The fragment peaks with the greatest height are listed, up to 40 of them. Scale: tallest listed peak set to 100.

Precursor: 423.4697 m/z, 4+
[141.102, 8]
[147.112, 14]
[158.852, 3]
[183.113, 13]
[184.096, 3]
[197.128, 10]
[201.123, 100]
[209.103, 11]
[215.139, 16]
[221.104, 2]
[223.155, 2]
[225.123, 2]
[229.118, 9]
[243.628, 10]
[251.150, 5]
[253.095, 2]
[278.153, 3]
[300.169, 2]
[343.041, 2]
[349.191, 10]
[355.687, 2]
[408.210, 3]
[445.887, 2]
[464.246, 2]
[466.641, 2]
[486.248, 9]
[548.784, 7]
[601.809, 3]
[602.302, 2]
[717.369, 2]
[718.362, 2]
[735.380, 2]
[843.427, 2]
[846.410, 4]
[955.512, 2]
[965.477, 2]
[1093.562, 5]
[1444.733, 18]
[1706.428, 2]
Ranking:
  DLEIQHLNELHAMK (99%)
Molecular formula: C73H119N21O23S
Calculated mass: 1689.8508 Da
Mass error: -0.7 ppm
Bonds covered: 6 of 13
Species: Caenorhabditis elegans
Labelled peaks:
[141.102, 8] <?>
[147.112, 14] <y(1)>
[158.852, 3] <?>
[183.113, 13] <?>
[184.096, 3] <?>
[197.128, 10] <?>
[201.123, 100] <a(2)>
[209.103, 11] <HA internal>
[215.139, 16] <?>
[221.104, 2] <?>
[223.155, 2] <HL-CO internal>
[225.123, 2] <?>
[229.118, 9] <b(2)>
[243.628, 10] <y(4)²⁺>
[251.150, 5] <HL internal>
[253.095, 2] <?>
[278.153, 3] <y(2)>
[300.169, 2] <y(5)²⁺>
[343.041, 2] <?>
[349.191, 10] <y(3)>
[355.687, 2] <y(6)-H2O²⁺>
[408.210, 3] <?>
[445.887, 2] <?>
[464.246, 2] <?>
[466.641, 2] <?>
[486.248, 9] <y(4)>
[548.784, 7] <?>
[601.809, 3] <y(10)-H2O²⁺>
[602.302, 2] <y(10)-NH3²⁺>
[717.369, 2] <?>
[718.362, 2] <?>
[735.380, 2] <?>
[843.427, 2] <?>
[846.410, 4] <?>
[955.512, 2] <?>
[965.477, 2] <?>
[1093.562, 5] <?>
[1444.733, 18] <y(12)-H2O>
[1706.428, 2] <?>

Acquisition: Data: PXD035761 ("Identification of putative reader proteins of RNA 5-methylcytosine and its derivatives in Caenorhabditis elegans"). This one is from Caenorhabditis elegans. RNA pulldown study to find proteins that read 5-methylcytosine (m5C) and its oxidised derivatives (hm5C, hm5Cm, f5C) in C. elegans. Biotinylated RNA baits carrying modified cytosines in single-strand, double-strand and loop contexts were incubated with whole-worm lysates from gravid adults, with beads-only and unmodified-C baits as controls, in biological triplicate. The sample: material: whole worm lysate, RNA bait pulldown; time: gravid adult; medium: NGM plates with E. coli HB101. Cleaved with trypsin. The instrument was Q Exactive. Multiply charged fragments may be listed at their singly charged m/z, since the data were charge-deconvoluted.